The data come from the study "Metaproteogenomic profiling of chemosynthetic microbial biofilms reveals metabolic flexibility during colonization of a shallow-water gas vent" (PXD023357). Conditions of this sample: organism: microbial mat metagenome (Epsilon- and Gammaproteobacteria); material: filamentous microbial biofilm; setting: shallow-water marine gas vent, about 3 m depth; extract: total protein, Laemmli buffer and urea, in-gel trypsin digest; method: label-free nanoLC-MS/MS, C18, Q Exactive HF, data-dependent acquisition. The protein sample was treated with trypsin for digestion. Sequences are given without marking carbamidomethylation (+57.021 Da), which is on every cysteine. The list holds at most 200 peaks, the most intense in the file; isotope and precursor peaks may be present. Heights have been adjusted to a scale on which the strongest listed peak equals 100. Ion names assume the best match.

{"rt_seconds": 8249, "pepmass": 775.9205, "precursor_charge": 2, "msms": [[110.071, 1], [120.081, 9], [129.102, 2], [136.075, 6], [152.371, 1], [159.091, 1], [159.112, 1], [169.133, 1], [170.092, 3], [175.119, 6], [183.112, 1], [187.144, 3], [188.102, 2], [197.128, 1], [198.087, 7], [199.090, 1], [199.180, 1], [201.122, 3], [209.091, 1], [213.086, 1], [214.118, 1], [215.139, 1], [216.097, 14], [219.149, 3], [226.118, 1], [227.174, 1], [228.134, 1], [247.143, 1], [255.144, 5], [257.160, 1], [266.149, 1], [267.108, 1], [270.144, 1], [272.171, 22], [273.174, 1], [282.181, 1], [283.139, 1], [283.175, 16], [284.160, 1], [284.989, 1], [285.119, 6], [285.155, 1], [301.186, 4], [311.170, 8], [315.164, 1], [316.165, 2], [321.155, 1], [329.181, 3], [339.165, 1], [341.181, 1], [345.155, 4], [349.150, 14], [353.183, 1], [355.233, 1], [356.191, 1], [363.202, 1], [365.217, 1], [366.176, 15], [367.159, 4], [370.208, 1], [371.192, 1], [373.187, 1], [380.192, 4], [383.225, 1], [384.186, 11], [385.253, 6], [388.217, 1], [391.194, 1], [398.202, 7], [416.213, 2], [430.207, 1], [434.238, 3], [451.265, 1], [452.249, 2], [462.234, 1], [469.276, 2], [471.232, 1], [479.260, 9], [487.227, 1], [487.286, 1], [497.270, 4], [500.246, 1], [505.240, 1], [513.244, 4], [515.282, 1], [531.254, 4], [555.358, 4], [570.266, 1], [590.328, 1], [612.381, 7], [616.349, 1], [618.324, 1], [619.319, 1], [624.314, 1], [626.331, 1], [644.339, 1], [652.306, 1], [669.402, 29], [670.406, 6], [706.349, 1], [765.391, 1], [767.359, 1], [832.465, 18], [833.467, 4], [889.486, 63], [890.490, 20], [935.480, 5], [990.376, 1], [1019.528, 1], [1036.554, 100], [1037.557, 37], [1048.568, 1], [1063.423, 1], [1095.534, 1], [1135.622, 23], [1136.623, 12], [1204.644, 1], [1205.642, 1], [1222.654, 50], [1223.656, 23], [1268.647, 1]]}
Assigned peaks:
175.119  y1 +R
272.171  y2 +P
385.253  y3 +I
555.358  y5 +GI
612.381  y6 +G
669.402  y7 +G
832.465  y8 +Y
889.486  y9 +G
1036.554  y10 +F
1135.622  y11 +V
1222.654  y12 +S
216.097  b3 +GGT
329.181  b4 +I
416.213  b5 +S
515.282  b6 +V
255.144  y2-NH3
1019.528  y10-NH3
1204.644  y12-H2O
198.087  b3-H2O
311.170  b4-H2O
398.202  b5-H2O
497.270  b6-H2O
644.339  b7-H2O
188.102  a3
301.186  a4
388.217  a5
487.286  a6
183.112  int. IS-H2O
187.144  int. TI-CO
197.128  int. TI-H2O
199.180  int. II-CO
201.122  int. IS
215.139  int. TI
219.149  int. VF-CO
227.174  int. II
228.134  int. GGI
247.143  int. VF
285.155  int. GGGI
391.194  int. SVFG
120.081  immonium F
136.075  immonium Y
199.090  b3-H2O+i
273.174  y2+i
670.406  y7+i
833.467  y8+i
890.490  y9+i
1037.557  y10+i
1136.623  y11+i
1205.642  y12-H2O+i
1223.656  y12+i
Top hit: GGTISVFGYGGGIIPR 99%
Mods: none
Intensity explained: 76%
Backbone bonds with an ion: 12 of 15
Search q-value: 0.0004
Observed mass: 1549.826 Da
Residues the ladder does not order: G1-T3, G12-I13